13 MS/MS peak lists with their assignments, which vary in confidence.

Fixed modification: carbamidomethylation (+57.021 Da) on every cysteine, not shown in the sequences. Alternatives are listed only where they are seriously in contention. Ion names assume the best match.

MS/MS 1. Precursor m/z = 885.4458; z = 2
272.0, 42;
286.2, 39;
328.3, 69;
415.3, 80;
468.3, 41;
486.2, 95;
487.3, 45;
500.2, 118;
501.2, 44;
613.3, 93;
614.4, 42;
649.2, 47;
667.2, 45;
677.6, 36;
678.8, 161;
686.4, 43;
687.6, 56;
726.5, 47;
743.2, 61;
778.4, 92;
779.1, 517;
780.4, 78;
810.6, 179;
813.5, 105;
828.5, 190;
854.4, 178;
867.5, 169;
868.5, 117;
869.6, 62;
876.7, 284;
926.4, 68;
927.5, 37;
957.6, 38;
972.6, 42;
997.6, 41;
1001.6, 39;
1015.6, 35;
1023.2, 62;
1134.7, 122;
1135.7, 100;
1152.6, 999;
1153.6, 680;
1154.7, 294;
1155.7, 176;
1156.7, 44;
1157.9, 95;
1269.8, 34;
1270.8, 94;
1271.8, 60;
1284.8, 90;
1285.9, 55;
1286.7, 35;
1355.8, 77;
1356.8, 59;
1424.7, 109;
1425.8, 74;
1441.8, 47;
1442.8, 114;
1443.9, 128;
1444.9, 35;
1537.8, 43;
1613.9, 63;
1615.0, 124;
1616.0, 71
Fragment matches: 286.2 [b3] | 328.3 [y3] | 415.3 [b4] | 468.3 [b5-H2O] | 486.2 [b5] | 500.2 [y5] | 501.2 [y5 13C] | 613.3 [y6] | 614.4 [y6 13C] | 678.8 [y13^2+] | 687.6 [a7] | 726.5 [y7] | 743.2 [y14^2+] | 778.4 [y15^2+] | 813.5 [y8] | 876.7 [precursor-H2O^2+] | 926.4 [y9] | 927.5 [y9 13C] | 957.6 [b9] | 1134.7 [y11-H2O] | 1135.7 [y11-H2O 13C] | 1152.6 [y11] | 1153.6 [y11 13C] | 1157.9 [b11] | 1270.8 [b12] | 1271.8 [b12 13C] | 1284.8 [y12] | 1285.9 [y12 13C] | 1355.8 [y13] | 1356.8 [y13 13C] | 1424.7 [b14-H2O] | 1442.8 [b14] | 1443.9 [b14 13C] | 1537.8 [y15-H2O] | 1615.0 [b16] | 1616.0 [b16 13C]
Rank 1: DVAEAK[+4.0251]PELSLLGDGDH, high
Monoisotopic mass: 1768.8781 Da
Error: -0.6 ppm
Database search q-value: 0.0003
Taxon: Homo sapiens
Order taken from the database: D1-V2, P7-E8, G13-D14, G15-D16

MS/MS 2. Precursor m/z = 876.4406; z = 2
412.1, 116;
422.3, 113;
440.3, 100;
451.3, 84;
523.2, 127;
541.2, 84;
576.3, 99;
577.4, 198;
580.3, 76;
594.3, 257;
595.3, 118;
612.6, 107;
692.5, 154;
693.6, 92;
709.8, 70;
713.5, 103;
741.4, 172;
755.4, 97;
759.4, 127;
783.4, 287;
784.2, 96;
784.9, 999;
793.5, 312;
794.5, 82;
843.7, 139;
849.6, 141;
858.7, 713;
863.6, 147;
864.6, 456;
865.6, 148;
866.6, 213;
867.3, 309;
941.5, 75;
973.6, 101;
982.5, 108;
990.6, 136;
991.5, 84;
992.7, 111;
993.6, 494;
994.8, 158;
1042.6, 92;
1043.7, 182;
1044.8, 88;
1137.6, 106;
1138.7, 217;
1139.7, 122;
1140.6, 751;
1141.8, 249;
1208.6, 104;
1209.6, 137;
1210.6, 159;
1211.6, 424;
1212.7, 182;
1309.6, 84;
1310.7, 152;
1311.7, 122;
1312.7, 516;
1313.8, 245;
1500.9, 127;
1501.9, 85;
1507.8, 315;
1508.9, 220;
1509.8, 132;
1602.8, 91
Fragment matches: 422.3 [b5-H2O] | 440.3 [b5] | 577.4 [y5] | 594.3 [b7-H2O] | 595.3 [b7-H2O 13C] | 692.5 [y6] | 713.5 [y13^2+] | 741.4 [b8-H2O] | 759.4 [b8] | 793.5 [y7] | 794.5 [y7 13C] | 864.6 [y8] | 865.6 [y8 13C] | 867.3 [precursor-H2O^2+] | 941.5 [b10-H2O] | 993.6 [y9] | 994.8 [y9 13C] | 1042.6 [b11-H2O] | 1140.6 [y10] | 1141.8 [y10 13C] | 1211.6 [y11] | 1212.7 [y11 13C] | 1312.7 [y12] | 1313.8 [y12 13C]
Rank 1: GPDGLTAFEATDNQAIK[+4.0251], high
Monoisotopic mass: 1750.8676 Da
Error: -0.5 ppm
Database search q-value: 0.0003
Taxon: Homo sapiens
Order taken from the database: G1-G4, N13-K17

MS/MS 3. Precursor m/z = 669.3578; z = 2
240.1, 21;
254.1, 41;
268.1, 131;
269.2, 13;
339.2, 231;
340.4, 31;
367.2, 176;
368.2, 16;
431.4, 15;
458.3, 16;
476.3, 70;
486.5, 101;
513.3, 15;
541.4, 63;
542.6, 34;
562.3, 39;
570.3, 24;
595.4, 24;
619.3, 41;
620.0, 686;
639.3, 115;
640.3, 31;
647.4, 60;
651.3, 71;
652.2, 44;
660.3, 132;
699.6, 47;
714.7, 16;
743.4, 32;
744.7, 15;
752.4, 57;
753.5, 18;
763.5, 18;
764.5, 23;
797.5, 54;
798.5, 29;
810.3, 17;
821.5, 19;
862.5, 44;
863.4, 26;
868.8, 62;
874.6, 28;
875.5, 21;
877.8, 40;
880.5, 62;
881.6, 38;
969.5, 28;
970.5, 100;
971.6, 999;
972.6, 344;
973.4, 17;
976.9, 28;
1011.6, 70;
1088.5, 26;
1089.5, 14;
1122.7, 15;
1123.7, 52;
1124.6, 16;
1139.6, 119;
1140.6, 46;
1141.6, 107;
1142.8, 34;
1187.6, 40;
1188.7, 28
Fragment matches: 254.1 [b3] | 339.2 [a4] | 367.2 [b4] | 368.2 [b4 13C] | 486.5 [y8^2+] | 541.4 [y4] | 595.4 [b6] | 620.0 [y11^2+] | 639.3 [y5-NH3] | 640.3 [y5-NH3 13C] | 660.3 [precursor-H2O^2+] | 743.4 [y6] | 797.5 [b8] | 798.5 [b8 13C] | 874.6 [y7] | 971.6 [y8] | 972.6 [y8 13C] | 1088.5 [b10] | 1089.5 [b10 13C] | 1123.7 [y10-H2O] | 1141.6 [y10] | 1142.8 [y10 13C] | 1187.6 [b11] | 1188.7 [b11 13C]
Rank 1: VPGLPMSDQYVK[+4.0251], high
Monoisotopic mass: 1336.6999 Da
Error: +0.9 ppm
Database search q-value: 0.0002
Taxon: Homo sapiens
Order taken from the database: S7-D8, Q9-Y10

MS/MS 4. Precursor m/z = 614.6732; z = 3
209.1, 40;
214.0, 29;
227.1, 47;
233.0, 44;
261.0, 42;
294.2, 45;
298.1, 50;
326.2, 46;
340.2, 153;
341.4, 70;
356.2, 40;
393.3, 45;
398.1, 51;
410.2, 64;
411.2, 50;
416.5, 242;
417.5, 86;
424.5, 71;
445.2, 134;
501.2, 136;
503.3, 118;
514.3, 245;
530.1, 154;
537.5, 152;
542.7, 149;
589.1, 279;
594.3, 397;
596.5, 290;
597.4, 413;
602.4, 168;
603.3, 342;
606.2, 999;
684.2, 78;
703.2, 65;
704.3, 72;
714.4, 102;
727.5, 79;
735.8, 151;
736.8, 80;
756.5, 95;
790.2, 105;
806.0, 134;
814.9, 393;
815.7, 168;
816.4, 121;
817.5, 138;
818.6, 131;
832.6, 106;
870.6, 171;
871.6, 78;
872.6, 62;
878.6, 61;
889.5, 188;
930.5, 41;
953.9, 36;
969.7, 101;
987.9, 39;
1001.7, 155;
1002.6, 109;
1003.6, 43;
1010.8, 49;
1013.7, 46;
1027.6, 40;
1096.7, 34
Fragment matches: nothing assigned
Rank 1: not identified

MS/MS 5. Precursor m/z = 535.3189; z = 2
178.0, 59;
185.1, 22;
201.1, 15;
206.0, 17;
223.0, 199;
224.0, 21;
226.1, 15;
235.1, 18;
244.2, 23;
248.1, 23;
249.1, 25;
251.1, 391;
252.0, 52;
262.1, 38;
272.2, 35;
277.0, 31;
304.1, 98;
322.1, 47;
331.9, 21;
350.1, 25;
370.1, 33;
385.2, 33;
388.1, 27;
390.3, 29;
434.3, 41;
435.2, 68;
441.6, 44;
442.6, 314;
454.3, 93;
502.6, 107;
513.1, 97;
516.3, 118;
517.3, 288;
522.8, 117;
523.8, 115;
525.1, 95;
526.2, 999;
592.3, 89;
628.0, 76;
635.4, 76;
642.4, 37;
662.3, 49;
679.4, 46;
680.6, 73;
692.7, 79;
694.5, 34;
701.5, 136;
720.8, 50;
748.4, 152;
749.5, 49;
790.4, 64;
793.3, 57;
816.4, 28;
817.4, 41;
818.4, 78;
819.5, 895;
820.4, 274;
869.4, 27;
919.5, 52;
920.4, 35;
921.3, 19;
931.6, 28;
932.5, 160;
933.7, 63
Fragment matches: 223.0 [a2] | 251.1 [b2] | 262.1 [y2-H2O] | 304.1 [b3-H2O] | 322.1 [b3] | 435.2 [b4] | 526.2 [precursor-H2O^2+] | 635.4 [y5] | 662.3 [b6] | 748.4 [y6] | 749.5 [y6 13C] | 790.4 [b7] | 819.5 [y7] | 820.4 [y7 13C] | 919.5 [b8] | 920.4 [b8 13C] | 932.5 [y8] | 933.7 [y8 13C]
Rank 1: HLALNLQEK[+4.0251], high
Monoisotopic mass: 1068.6230 Da
Error: +0.3 ppm
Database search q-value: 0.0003
Taxon: Homo sapiens
Order taken from the database: N5-L6

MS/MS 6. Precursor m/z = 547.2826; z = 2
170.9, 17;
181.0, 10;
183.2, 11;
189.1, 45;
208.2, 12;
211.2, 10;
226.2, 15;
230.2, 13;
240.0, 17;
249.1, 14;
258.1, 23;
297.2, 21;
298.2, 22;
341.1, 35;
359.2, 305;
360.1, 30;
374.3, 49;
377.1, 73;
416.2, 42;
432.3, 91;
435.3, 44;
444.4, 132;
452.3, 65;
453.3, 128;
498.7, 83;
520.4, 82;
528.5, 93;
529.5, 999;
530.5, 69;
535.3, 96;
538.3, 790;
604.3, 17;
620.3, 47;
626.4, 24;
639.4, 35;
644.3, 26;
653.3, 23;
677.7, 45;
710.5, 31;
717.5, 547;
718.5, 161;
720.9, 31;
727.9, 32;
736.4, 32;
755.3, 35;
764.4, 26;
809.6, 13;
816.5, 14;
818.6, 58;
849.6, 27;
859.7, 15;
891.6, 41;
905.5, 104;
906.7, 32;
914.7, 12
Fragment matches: 189.1 [b2] | 258.1 [b3-H2O] | 359.2 [b4-H2O or y7^2+] | 377.1 [b4] | 432.3 [y4] | 444.4 [y9-H2O^2+] | 453.3 [y9^2+] | 538.3 [precursor-H2O^2+] | 620.3 [y6] | 644.3 [b7-H2O] | 717.5 [y7] | 718.5 [y7 13C] | 818.6 [y8] | 905.5 [y9]
Rank 1: STSTPTSPGPR[+6.0201], high
Monoisotopic mass: 1092.5507 Da
Error: -0.0 ppm
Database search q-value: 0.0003
Taxon: Homo sapiens
Order taken from the database: S1-T2, T6-S7, P8-R11

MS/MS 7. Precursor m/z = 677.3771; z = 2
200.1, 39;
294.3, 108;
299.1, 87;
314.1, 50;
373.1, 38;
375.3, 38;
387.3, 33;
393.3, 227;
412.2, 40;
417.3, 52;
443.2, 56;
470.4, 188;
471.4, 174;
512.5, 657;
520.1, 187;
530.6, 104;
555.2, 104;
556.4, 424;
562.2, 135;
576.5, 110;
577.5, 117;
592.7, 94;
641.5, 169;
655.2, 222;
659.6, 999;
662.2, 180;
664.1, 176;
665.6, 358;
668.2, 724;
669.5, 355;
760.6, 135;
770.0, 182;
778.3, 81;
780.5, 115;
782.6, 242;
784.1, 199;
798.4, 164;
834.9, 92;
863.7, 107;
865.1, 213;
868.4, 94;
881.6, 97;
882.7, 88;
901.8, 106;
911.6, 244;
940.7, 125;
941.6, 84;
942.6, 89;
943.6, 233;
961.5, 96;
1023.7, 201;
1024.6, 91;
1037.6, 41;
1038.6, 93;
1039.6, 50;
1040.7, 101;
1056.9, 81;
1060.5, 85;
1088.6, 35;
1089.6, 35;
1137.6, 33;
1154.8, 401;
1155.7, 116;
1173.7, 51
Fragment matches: 200.1 [b2] | 294.3 [y2] | 314.1 [b3] | 375.3 [y3-H2O] | 393.3 [y3] | 443.2 [b4] | 555.2 [b5-NH3] | 556.4 [y4] | 668.2 [precursor-H2O^2+] | 669.5 [y5] | 780.5 [b7-H2O] | 782.6 [y6] | 798.4 [b7] | 911.6 [y7] | 943.6 [b8-H2O] | 961.5 [b8] | 1023.7 [y8-NH3] | 1024.6 [y8-NH3 13C] | 1040.7 [y8] | 1060.5 [b9] | 1137.6 [y9-NH3] | 1154.8 [y9] | 1155.7 [y9 13C] | 1173.7 [b10]
Rank 1: AQNEEILYVLR[+6.0201], high
Monoisotopic mass: 1352.7395 Da
Error: +0.1 ppm
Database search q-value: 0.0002
Taxon: Homo sapiens
Order taken from the database: A1-Q2

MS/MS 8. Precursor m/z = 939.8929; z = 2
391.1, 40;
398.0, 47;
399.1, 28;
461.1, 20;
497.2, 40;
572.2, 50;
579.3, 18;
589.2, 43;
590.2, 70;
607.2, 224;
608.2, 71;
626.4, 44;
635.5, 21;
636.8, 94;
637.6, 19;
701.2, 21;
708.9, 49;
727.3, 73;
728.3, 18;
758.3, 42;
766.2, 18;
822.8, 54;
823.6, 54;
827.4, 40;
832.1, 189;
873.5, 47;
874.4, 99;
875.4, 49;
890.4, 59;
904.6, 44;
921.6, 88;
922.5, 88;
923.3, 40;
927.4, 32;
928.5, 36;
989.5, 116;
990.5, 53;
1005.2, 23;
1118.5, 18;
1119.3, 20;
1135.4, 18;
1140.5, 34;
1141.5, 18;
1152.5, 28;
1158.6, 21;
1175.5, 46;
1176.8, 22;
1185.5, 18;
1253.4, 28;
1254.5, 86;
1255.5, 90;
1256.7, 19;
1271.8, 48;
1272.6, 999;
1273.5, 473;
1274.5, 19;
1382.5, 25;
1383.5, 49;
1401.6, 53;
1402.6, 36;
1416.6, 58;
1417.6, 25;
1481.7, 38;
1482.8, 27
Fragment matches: 398.0 [y3] | 497.2 [y4] | 589.2 [b5-H2O] | 590.2 [b5-NH3] | 607.2 [b5] | 626.4 [y5] | 636.8 [y11^2+] | 727.3 [y6] | 728.3 [y6 13C] | 758.3 [y13^2+] | 832.1 [y14^2+] | 874.4 [y7] | 875.4 [y7 13C] | 890.4 [b8] | 989.5 [y8] | 990.5 [y8 13C] | 1005.2 [b9] | 1135.4 [b10-NH3] | 1152.5 [b10] | 1175.5 [y10] | 1253.4 [b11] | 1254.5 [y11-H2O] | 1255.5 [y11-NH3] | 1256.7 [y11-NH3 13C] | 1272.6 [y11] | 1273.5 [y11 13C] | 1382.5 [b12] | 1401.6 [y12] | 1402.6 [y12 13C] | 1481.7 [b13] | 1482.8 [b13 13C]
Rank 1: SEFNEPGEDFTEVHQN, high
Monoisotopic mass: 1877.7704 Da
Error: +0.5 ppm
Taxon: Homo sapiens
Order taken from the database: S1-E2, G7-E8, H14-N16

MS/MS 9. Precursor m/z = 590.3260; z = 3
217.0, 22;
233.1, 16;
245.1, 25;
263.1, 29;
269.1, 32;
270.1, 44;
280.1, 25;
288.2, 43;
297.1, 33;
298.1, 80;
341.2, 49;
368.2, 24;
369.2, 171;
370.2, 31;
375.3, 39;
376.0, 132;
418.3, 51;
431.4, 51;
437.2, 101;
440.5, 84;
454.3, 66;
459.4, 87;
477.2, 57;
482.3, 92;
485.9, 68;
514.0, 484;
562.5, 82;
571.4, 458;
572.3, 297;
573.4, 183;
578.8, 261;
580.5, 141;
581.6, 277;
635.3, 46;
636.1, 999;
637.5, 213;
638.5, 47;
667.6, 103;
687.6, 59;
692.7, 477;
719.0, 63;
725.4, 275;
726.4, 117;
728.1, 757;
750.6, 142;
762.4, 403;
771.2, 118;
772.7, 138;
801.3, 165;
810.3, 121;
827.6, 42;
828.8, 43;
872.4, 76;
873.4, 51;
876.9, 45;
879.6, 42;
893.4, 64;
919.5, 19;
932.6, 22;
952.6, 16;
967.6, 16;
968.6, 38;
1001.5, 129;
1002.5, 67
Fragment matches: 297.1 [b2-H2O] | 298.1 [b2-NH3] | 368.2 [b3-H2O] | 369.2 [b3-NH3] | 370.2 [b3-NH3 13C] | 376.0 [y7^2+] | 418.3 [y4] | 440.5 [y8^2+] | 482.3 [b4-NH3] | 514.0 [y9^2+] | 562.5 [y5-H2O or y10-H2O^2+] | 571.4 [y10^2+] | 580.5 [y5] | 636.1 [y11^2+] | 637.5 [y6] | 638.5 [y6 13C] | 667.6 [b11-H2O^2+] | 692.7 [y12^2+] | 728.1 [y13^2+] | 750.6 [y7] | 772.7 [b13-H2O^2+] | 810.3 [b14^2+] | 872.4 [b7-H2O] | 873.4 [b7-H2O 13C] | 879.6 [y8] | 1001.5 [b8-H2O]
Rank 1: QWALEDFEIGR[+6.0201]PLGK[+4.0251], high
Monoisotopic mass: 1767.9553 Da
Error: +0.5 ppm
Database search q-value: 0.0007
Taxon: Homo sapiens
Order taken from the database: Q1-W2, P12-G14

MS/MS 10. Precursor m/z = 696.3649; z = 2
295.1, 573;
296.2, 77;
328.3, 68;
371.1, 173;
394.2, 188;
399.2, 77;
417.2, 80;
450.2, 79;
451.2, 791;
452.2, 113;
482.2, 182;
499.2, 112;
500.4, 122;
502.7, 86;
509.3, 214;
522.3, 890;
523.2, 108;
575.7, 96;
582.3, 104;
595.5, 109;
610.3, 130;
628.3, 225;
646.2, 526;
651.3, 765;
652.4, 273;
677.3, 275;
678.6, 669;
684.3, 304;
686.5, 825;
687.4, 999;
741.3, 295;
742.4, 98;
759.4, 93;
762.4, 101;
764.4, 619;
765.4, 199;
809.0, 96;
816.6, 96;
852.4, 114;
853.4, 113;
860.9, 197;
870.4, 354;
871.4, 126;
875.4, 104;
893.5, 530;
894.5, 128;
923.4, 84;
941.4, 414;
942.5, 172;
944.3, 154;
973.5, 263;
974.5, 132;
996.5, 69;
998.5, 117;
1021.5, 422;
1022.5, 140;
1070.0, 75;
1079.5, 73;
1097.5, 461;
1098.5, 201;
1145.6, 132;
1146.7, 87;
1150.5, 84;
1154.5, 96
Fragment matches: 295.1 [y3] | 371.1 [b4] | 394.2 [y4] | 451.2 [y5] | 452.2 [y5 13C] | 482.2 [b5-NH3] | 499.2 [b5] | 522.3 [y6] | 523.2 [y6 13C] | 575.7 [y11^2+] | 610.3 [b6-H2O] | 628.3 [b6] | 651.3 [y7] | 652.4 [y7 13C] | 687.4 [precursor-H2O^2+] | 741.3 [b7] | 742.4 [b7 13C] | 764.4 [y8] | 765.4 [y8 13C] | 852.4 [b8-H2O] | 870.4 [b8] | 871.4 [b8 13C] | 875.4 [y9-H2O] | 893.5 [y9] | 894.5 [y9 13C] | 923.4 [b9-H2O] | 941.4 [b9] | 942.5 [b9 13C] | 998.5 [b10] | 1021.5 [y10] | 1022.5 [y10 13C] | 1079.5 [b11-H2O] | 1097.5 [b11] | 1098.5 [b11 13C] | 1150.5 [y11] | 1154.5 [b12]
Rank 1: AGLEQELEAGVGGR[+6.0201], high
Monoisotopic mass: 1390.7148 Da
Error: +0.3 ppm
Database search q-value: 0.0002
Taxon: Homo sapiens
Order taken from the database: A1-L3, G13-R14

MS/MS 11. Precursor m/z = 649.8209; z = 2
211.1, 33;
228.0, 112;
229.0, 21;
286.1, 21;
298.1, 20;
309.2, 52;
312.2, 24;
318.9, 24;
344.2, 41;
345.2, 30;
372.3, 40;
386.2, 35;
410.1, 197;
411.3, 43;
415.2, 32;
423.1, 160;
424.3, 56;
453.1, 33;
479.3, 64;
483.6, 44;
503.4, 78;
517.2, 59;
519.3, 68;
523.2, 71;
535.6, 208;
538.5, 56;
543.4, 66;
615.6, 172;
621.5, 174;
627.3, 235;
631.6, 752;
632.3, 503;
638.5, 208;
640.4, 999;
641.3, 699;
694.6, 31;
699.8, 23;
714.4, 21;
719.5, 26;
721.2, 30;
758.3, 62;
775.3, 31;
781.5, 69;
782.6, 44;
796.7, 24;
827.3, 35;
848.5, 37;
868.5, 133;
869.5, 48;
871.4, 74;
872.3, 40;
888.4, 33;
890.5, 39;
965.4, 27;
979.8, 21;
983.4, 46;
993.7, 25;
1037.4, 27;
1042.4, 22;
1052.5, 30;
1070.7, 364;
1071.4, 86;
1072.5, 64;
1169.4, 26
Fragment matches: 211.1 [b2-H2O] | 312.2 [b3-H2O] | 479.3 [y4] | 535.6 [y9^2+] | 640.4 [precursor-H2O^2+] | 868.5 [y7] | 869.5 [y7 13C] | 1052.5 [y9-H2O] | 1070.7 [y9]
Rank 1: NNTTFLECAPK[+4.0251], low

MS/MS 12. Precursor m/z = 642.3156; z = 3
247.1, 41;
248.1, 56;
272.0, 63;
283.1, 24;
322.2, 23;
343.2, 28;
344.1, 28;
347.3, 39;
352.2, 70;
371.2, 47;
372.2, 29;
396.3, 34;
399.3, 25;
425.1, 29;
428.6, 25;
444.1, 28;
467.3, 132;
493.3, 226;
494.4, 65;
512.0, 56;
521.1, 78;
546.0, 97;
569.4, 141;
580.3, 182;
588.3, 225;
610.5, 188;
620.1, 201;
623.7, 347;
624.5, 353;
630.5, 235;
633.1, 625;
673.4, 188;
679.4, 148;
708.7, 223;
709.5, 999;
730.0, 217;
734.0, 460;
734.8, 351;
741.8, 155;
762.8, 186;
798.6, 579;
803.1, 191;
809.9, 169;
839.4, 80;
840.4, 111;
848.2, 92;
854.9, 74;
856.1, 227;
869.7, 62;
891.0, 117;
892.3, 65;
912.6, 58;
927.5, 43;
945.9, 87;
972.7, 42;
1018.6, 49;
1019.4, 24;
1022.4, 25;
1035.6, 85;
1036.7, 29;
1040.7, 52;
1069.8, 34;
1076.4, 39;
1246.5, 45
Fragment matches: 352.2 [y3] | 467.3 [y4] | 580.3 [y5] | 588.3 [b12^2+] | 623.7 [b13^2+] | 673.4 [b14^2+] | 679.4 [y6] | 730.0 [b15^2+] | 1076.4 [b11] | 1246.5 [b13]
Rank 1: SVGDNSSDLSNVAVIDGNR[+6.0201], fairly high
Monoisotopic mass: 1923.9229 Da
Error: +1.1 ppm
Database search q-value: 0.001
Taxon: Homo sapiens
Order taken from the database: S1-N11, G17-R19

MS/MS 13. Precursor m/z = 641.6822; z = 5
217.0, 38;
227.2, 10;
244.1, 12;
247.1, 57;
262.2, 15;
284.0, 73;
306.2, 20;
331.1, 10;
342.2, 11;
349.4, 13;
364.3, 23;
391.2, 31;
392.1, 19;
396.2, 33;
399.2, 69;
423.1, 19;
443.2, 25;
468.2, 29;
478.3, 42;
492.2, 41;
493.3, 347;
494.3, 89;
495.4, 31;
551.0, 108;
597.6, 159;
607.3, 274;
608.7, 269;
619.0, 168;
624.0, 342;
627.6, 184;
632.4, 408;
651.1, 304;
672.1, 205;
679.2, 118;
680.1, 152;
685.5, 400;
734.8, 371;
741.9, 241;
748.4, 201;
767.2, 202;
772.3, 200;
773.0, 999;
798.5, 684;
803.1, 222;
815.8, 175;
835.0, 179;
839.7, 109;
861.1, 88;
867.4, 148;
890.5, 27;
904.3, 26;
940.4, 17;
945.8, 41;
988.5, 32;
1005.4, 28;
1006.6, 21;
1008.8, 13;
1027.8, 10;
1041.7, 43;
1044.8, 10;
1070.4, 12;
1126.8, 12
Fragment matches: 468.2 [y4] | 741.9 [y15^2+] | 798.5 [y17^2+] | 940.4 [b7]
Rank 1: NECNQCK[+6.0201]APK[+6.0201]PDGPGGGPGGSHMGGNYGDDR[+6.0201], low

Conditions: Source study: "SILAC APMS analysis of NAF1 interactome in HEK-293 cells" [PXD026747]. This sample is of Homo sapiens origin. SILAC (light/medium/heavy) GFP-Trap IP, SDS-PAGE, ten gel slices, in-gel trypsin digestion, nanoLC on LTQ Orbitrap Elite, CID in ion trap. The protease used was trypsin. Tandem mass spectra were obtained on LTQ Orbitrap Elite. Fragment tolerance: 0.5 m/z.